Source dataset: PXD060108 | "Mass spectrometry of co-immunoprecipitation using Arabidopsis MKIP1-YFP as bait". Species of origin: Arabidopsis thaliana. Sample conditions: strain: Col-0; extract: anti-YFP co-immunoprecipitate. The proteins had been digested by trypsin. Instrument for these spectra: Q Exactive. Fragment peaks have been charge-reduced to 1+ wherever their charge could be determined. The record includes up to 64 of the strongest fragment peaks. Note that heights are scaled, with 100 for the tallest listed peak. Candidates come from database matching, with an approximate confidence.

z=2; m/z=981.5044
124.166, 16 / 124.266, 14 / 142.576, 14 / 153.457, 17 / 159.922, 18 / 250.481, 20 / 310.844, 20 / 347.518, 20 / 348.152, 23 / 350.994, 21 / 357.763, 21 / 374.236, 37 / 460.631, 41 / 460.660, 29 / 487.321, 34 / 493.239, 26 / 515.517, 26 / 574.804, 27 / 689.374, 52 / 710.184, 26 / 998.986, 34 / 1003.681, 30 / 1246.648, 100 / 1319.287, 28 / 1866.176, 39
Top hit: SAISEDLSTQQISDINLK, probability 0.60
Measured neutral mass: 1960.994 Da
Interpreted peaks:
124.166, 16 = ? / 124.266, 14 = ? / 142.576, 14 = ? / 153.457, 17 = ? / 159.922, 18 = ? / 250.481, 20 = ? / 310.844, 20 = ? / 347.518, 20 = ? / 348.152, 23 = ? / 350.994, 21 = ? / 357.763, 21 = ? / 374.236, 37 = y3 / 460.631, 41 = ? / 460.660, 29 = ? / 487.321, 34 = y4 / 493.239, 26 = ? / 515.517, 26 = ? / 574.804, 27 = ? / 689.374, 52 = y6 / 710.184, 26 = ? / 998.986, 34 = ? / 1003.681, 30 = ? / 1246.648, 100 = y11 / 1319.287, 28 = ? / 1866.176, 39 = ?